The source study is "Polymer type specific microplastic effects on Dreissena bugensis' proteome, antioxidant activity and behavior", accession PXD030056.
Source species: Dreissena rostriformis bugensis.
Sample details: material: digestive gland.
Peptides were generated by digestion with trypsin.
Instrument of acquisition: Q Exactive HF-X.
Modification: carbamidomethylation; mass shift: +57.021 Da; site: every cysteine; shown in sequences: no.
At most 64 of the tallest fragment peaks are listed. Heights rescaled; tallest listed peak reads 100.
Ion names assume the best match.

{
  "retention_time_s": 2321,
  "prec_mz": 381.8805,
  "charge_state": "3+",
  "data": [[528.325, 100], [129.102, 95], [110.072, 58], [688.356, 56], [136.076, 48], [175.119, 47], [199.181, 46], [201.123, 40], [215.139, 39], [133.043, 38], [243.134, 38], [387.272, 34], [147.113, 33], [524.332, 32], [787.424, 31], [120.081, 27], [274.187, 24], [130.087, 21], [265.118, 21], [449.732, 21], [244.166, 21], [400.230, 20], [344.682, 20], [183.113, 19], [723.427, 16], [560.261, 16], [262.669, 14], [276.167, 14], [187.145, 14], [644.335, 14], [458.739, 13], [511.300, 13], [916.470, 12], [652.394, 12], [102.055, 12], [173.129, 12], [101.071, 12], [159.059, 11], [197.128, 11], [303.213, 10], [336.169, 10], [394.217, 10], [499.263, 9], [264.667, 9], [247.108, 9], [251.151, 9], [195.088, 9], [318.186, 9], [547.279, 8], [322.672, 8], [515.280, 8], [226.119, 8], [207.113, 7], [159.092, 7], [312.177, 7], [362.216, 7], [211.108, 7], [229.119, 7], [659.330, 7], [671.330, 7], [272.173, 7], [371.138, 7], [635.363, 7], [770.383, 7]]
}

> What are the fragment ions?
y1 +R = 175.12; y2 +V = 274.19; y3 +L = 387.27; y4 +H = 524.33; y4 2+ = 262.67; y5 +Q = 652.39; y6 +A = 723.43; y6 2+ = 362.22; b3 2+ +KEY = 211.11; y5-NH3 = 635.36; y5-NH3 2+ = 318.19; y8-H2O 2+ = 499.26; imm Q = 101.07; imm E = 102.06; imm H = 110.07; imm Y = 136.08

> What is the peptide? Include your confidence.
KEYAQHLVR, probability 0.99